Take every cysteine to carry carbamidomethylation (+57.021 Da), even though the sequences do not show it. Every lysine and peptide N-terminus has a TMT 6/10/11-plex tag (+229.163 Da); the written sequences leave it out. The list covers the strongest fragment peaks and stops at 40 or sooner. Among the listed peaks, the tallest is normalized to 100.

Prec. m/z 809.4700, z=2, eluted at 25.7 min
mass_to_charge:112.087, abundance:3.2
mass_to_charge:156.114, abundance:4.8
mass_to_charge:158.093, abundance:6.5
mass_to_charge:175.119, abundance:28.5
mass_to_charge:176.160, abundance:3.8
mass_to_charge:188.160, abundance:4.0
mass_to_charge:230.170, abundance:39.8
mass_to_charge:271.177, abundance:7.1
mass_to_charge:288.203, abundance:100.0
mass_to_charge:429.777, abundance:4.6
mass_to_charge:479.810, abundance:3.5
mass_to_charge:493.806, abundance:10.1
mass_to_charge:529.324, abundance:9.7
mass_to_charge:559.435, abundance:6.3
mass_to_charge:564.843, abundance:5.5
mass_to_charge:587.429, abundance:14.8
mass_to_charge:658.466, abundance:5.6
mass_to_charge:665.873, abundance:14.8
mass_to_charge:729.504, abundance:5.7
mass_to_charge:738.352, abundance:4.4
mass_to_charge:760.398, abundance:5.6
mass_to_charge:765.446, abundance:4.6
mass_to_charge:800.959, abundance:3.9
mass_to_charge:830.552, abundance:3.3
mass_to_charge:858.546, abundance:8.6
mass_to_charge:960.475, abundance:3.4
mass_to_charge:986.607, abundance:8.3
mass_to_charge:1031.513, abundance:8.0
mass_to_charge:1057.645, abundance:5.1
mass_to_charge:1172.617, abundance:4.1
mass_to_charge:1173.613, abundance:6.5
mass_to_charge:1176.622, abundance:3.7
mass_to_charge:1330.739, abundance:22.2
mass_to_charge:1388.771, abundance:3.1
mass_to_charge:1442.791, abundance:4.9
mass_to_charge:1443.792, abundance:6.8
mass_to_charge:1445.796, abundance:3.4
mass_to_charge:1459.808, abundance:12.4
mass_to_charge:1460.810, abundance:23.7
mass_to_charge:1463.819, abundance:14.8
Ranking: {"KAAEQAASDLR": "99%"}
Mods: only the fixed ones | Chemical formula: C63[13C]8H122N18[15N]2O22 | Calculated mass: 1616.9252 Da | Matched intensity: 74% | Bonds covered: 9 of 10 | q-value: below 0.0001 | Protein match: Myosin-14 (Myh14, Q6URW6) | Organism: Mus musculus | Residues the ladder does not order: S8-D9
Fragment ions:
mass_to_charge:112.087, abundance:3.2, annotation:immonium R-NH3
mass_to_charge:156.114, abundance:4.8, annotation:?
mass_to_charge:158.093, abundance:6.5, annotation:y1-NH3
mass_to_charge:175.119, abundance:28.5, annotation:y1
mass_to_charge:176.160, abundance:3.8, annotation:?
mass_to_charge:188.160, abundance:4.0, annotation:?
mass_to_charge:230.170, abundance:39.8, annotation:whole tag
mass_to_charge:271.177, abundance:7.1, annotation:y2-NH3
mass_to_charge:288.203, abundance:100.0, annotation:y2
mass_to_charge:429.777, abundance:4.6, annotation:?
mass_to_charge:479.810, abundance:3.5, annotation:?
mass_to_charge:493.806, abundance:10.1, annotation:b5^2
mass_to_charge:529.324, abundance:9.7, annotation:b6^2
mass_to_charge:559.435, abundance:6.3, annotation:a1
mass_to_charge:564.843, abundance:5.5, annotation:b7^2
mass_to_charge:587.429, abundance:14.8, annotation:b1
mass_to_charge:658.466, abundance:5.6, annotation:b2
mass_to_charge:665.873, abundance:14.8, annotation:b9^2
mass_to_charge:729.504, abundance:5.7, annotation:b3
mass_to_charge:738.352, abundance:4.4, annotation:?
mass_to_charge:760.398, abundance:5.6, annotation:y7
mass_to_charge:765.446, abundance:4.6, annotation:?
mass_to_charge:800.959, abundance:3.9, annotation:prec-NH3^2
mass_to_charge:830.552, abundance:3.3, annotation:a4
mass_to_charge:858.546, abundance:8.6, annotation:b4
mass_to_charge:960.475, abundance:3.4, annotation:y9
mass_to_charge:986.607, abundance:8.3, annotation:b5
mass_to_charge:1031.513, abundance:8.0, annotation:y10
mass_to_charge:1057.645, abundance:5.1, annotation:b6
mass_to_charge:1172.617, abundance:4.1, annotation:?
mass_to_charge:1173.613, abundance:6.5, annotation:?
mass_to_charge:1176.622, abundance:3.7, annotation:?
mass_to_charge:1330.739, abundance:22.2, annotation:b9
mass_to_charge:1388.771, abundance:3.1, annotation:?
mass_to_charge:1442.791, abundance:4.9, annotation:?
mass_to_charge:1443.792, abundance:6.8, annotation:?
mass_to_charge:1445.796, abundance:3.4, annotation:?
mass_to_charge:1459.808, abundance:12.4, annotation:?
mass_to_charge:1460.810, abundance:23.7, annotation:?
mass_to_charge:1463.819, abundance:14.8, annotation:?

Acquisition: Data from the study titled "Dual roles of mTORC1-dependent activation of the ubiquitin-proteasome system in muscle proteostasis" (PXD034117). The material is from Mus musculus. Sample conditions: material: skeletal muscle. The proteins were cleaved with trypsin. Acquisition was done on Q Exactive HF.